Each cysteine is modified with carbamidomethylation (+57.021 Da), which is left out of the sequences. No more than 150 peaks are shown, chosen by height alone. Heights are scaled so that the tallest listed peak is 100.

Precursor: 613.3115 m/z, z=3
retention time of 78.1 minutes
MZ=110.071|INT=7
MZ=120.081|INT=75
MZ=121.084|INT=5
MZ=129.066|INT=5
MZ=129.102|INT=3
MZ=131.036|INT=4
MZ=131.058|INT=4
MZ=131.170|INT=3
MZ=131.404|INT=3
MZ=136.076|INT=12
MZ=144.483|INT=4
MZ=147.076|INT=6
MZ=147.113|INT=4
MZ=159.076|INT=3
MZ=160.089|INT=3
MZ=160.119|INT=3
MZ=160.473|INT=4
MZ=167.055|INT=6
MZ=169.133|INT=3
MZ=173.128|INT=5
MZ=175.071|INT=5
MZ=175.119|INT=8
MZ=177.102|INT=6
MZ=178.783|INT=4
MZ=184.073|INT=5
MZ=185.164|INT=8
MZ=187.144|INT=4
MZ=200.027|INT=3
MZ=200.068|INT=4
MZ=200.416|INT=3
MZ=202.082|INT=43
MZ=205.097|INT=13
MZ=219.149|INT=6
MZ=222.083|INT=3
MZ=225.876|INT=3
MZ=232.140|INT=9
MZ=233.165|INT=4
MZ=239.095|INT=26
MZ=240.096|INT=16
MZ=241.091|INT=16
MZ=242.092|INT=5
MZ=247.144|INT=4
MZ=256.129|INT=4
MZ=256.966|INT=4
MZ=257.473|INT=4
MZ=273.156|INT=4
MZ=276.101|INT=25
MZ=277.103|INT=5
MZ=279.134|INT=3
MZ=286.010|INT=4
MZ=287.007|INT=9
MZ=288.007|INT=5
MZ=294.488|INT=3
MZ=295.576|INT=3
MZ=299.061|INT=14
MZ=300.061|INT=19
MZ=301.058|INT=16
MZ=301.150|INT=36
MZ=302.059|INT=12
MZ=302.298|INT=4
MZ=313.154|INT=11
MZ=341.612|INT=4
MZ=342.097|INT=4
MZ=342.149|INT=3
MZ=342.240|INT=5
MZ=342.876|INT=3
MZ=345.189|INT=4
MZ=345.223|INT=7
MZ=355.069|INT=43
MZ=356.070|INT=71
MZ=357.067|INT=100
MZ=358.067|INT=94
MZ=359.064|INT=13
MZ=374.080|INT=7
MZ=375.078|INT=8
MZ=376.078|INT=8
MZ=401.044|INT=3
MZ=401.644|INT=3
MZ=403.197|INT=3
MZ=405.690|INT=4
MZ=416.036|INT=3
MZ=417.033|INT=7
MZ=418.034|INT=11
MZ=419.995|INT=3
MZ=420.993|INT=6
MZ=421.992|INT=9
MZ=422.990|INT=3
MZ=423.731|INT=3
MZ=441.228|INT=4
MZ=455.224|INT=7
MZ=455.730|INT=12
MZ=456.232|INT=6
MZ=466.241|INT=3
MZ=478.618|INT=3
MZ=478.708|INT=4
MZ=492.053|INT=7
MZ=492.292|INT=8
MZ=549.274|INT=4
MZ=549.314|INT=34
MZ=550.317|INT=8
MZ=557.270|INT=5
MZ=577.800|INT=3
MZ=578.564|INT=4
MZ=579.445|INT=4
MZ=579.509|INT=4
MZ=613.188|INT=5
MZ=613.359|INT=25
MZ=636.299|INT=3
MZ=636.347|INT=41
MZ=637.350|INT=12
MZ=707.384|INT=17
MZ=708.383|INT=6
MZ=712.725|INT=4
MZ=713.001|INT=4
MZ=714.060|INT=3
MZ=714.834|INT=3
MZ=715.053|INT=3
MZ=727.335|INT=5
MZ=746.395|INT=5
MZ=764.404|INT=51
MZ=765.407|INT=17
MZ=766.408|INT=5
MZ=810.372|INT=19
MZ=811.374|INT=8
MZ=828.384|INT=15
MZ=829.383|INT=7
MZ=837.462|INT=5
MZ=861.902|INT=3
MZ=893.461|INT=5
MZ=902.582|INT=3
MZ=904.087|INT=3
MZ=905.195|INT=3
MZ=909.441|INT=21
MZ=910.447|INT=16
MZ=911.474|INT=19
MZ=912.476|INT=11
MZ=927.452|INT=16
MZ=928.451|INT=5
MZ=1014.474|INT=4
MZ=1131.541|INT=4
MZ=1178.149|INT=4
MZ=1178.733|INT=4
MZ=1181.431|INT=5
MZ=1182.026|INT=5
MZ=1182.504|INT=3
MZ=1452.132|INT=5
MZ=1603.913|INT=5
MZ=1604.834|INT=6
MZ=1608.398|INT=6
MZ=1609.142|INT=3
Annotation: 110.071 -> imm H, 120.081 -> imm F, 121.084 -> imm F iso1, 147.076 -> a2, 175.071 -> b2, 175.119 -> y1, 232.140 -> y2, 256.129 -> b3-H2O, 345.189 -> y7-H2O^2, 345.223 -> y3, 405.690 -> b9-H2O^2, 455.224 -> b10-H2O^2, 492.292 -> y4, 549.314 -> y5, 550.317 -> y5 iso1, 557.270 -> b12-H2O^2, 636.299 -> b14-H2O^2, 636.347 -> y6, 637.350 -> y6 iso1, 707.384 -> y7, 708.383 -> y7 iso1, 727.335 -> b8, 746.395 -> y8-H2O, 764.404 -> y8, 765.407 -> y8 iso1, 766.408 -> y8 iso2, 810.372 -> b9-H2O, 811.374 -> b9-H2O iso1, 828.384 -> b9, 829.383 -> b9 iso1, 893.461 -> y9-H2O, 909.441 -> b10-H2O, 910.447 -> b10-H2O iso1, 911.474 -> y9, 912.476 -> y9 iso1, 927.452 -> b10, 928.451 -> b10 iso1, 1131.541 -> b12
Call: SSVSGHTATVFGASGFLGR, probability 0.99
Calculated monoisotopic mass: 1836.9119 Da; Share of listed intensity explained: 33%; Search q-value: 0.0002; Source protein: NADH:ubiquinone oxidoreductase, NDUFA9/39kDa subunit (A0A0F7SUH9); Location: 51-69

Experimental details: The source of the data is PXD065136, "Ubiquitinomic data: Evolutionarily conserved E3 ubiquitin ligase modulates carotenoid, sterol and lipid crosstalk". Sample source (organism): Phaffia rhodozyma. Proteins were extracted from 12 h cultures in urea buffer, alkylated with iodoacetamide, digested with trypsin and desalted on C18. K-ε-GG peptides were enriched by antibody. Analysis used nanoLC C18 on a Q Exactive HF-X in positive mode, DDA top20 with HCD. Experimental condition: strain: CBS 6938; genotype: wild type; material: cells; time: 12 h culture; extract: K-ε-GG ubiquitin remnant peptide enrichment. Digestion enzyme: trypsin. Fragmentation by HCD; spectra measured on Q Exactive HF-X.